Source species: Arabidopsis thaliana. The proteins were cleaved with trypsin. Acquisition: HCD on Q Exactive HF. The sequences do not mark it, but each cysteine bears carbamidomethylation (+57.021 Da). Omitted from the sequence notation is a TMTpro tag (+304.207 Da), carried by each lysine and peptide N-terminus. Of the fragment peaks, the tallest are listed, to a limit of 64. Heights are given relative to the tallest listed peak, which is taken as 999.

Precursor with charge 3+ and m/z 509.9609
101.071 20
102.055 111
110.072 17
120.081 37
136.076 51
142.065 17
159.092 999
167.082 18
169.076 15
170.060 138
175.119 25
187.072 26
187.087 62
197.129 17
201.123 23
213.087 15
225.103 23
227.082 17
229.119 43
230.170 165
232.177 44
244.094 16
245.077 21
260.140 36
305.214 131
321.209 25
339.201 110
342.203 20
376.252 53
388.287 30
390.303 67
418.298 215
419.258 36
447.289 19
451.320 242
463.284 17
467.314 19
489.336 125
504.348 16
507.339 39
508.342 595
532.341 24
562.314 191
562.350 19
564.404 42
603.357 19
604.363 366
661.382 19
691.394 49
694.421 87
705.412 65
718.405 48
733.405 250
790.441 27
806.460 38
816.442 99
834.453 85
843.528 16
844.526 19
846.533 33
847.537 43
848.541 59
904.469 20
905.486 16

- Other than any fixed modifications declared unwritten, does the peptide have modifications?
  Negative.

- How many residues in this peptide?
  Residues: 8.

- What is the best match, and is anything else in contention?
    LADETWGK (confidence 0.99)

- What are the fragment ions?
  [(451.320, "y1+"), (508.342, "y2+"), (694.421, "y3+"), (418.298, "b1+"), (489.336, "b2+"), (604.363, "b3+"), (733.405, "b4+"), (834.453, "b5+"), (339.201, "y3-NH3++"), (816.442, "b5-H2O+"), (390.303, "a1+"), (705.412, "a4+"), (806.460, "a5+"), (187.072, "internal AD"), (245.077, "internal DE"), (102.055, "Imm-E"), (159.092, "Imm-W"), (305.214, "intact tag")]

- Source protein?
  Calreticulin-2 (CRT2, Q38858), residues 346 to 353; it is shared, with other genes numbering 3.

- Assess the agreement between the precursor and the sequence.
  A theoretical m/z of 509.9603 puts the error at +1.2 ppm.

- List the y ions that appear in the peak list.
  y1, y2 and y3.

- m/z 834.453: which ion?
  The annotation at m/z 834.453 is b5+, which stands for the first 5 residues (LADET), charge 1+.